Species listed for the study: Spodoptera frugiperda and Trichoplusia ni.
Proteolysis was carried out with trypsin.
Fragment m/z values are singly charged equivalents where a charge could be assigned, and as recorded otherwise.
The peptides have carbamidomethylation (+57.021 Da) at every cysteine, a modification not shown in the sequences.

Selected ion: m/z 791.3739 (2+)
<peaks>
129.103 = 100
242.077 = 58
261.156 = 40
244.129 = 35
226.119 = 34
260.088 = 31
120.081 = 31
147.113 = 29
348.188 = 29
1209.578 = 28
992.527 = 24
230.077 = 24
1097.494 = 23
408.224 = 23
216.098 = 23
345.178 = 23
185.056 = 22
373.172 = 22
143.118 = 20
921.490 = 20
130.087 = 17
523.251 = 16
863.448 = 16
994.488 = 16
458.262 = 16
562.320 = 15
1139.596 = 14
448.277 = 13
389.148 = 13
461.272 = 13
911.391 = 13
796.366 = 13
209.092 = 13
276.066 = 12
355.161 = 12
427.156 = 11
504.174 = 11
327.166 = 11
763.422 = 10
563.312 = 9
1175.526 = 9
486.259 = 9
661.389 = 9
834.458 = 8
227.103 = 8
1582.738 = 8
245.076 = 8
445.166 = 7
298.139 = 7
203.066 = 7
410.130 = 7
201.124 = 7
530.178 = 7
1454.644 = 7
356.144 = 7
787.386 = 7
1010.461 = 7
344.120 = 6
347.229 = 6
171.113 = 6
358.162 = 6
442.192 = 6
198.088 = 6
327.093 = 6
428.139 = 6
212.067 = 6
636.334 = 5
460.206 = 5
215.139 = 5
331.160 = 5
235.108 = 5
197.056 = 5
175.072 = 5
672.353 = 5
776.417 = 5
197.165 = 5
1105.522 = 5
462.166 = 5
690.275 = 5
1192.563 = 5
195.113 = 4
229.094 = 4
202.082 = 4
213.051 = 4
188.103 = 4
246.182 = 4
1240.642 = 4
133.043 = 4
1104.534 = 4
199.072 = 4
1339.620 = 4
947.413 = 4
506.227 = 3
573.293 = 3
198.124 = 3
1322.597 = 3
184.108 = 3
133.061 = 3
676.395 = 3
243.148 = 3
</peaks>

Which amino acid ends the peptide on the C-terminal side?
It is lysine (K).

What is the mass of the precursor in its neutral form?
Taking the proton mass 1.00728 off the m/z and then multiplying by 2 gives 1580.733 Da.

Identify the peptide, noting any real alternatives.
DSGISQMSDVTLSNK (confidence 99%)

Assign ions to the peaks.
129.103 = y1-H2O+, 242.077 = b3-H2O+, 261.156 = y2+, 244.129 = y2-NH3+, 260.088 = b3+, 147.113 = y1+, 348.188 = y3+, 1209.578 = y11+, 345.178 = a4+, 185.056 = b2-H2O+, 373.172 = b4+, 130.087 = y1-NH3+, 863.448 = y8+, 994.488 = y9+, 562.320 = y5+, 461.272 = y4+, 355.161 = b4-H2O+, 661.389 = y6+, 203.066 = b2+, 442.192 = b5-H2O+, 460.206 = b5+, 331.160 = y3-NH3+, 175.072 = a2+, 776.417 = y7+, 1105.522 = y10-NH3+, 462.166 = int(QMSD), 1192.563 = y11-NH3+, 1104.534 = y10-H2O+

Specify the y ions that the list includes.
y1, y2, y3, y4, y5, y6, y7, y8, y9 and y11.

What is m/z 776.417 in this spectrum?
The peak at m/z 776.417 is y7+: the last 7 residues (DVTLSNK), charge 1+.

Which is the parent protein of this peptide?
LOW QUALITY PROTEIN: CLIP-associating protein (LOC118280082, A0A9R0F4G4, Spodoptera frugiperda), residues 1148 to 1162; the same sequence is also encoded elsewhere (other genes: 1).

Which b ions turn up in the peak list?
b2, b3, b4 and b5.